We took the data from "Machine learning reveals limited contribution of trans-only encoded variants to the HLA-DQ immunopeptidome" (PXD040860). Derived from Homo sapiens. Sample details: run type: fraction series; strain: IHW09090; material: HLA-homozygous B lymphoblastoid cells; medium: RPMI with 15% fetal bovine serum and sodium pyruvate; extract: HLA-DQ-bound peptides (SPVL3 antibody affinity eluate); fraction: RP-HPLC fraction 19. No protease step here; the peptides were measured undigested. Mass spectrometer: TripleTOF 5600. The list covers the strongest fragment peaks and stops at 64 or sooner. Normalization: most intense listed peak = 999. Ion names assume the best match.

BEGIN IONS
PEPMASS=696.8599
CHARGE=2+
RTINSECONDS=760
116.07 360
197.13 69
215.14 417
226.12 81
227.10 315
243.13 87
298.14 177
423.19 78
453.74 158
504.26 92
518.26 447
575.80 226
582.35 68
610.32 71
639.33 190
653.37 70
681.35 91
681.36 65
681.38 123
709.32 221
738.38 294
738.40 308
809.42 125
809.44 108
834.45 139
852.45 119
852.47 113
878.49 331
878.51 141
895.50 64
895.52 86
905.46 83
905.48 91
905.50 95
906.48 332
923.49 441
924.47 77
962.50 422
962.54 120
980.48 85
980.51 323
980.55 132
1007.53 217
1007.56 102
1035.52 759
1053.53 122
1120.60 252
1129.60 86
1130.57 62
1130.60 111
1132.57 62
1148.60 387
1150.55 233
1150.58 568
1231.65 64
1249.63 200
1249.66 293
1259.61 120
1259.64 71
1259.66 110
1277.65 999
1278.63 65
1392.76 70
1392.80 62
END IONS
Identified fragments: 116.07 -> y1 | 924.47 -> y10 | 1053.53 -> y11 | 1150.58 -> y12 | 575.80 -> y12++ | 243.13 -> b2 | 852.45 -> b8 | 923.49 -> b9 | 980.51 -> b10 | 1148.60 -> b12 | 1277.65 -> b13 | 639.33 -> b13++ | 227.10 -> y2-H2O | 298.14 -> y3-H2O | 1035.52 -> y11-H2O | 518.26 -> y11-H2O++ | 1132.57 -> y12-H2O | 834.45 -> b8-H2O | 905.48 -> b9-H2O | 906.48 -> b9-NH3 | 453.74 -> b9-NH3++ | 962.50 -> b10-H2O | 1130.60 -> b12-H2O | 1259.64 -> b13-H2O | 215.14 -> a2 | 895.50 -> a9 | 1120.60 -> a12 | 226.12 -> AGP internal | 610.32 -> PEGRGL internal
Possible peptides:
  ELPEGRGLAGPAEP (99%)
Elemental formula: C60H97N17O21 | Calculated mass: 1391.7045 Da | Matched intensity: 63% | Bond coverage: 8 of 13 | Protein: Tumor necrosis factor receptor superfamily member 8 (TNFRSF8, P28908) | Taxon: Homo sapiens | Precursor neutral mass: 1391.705 Da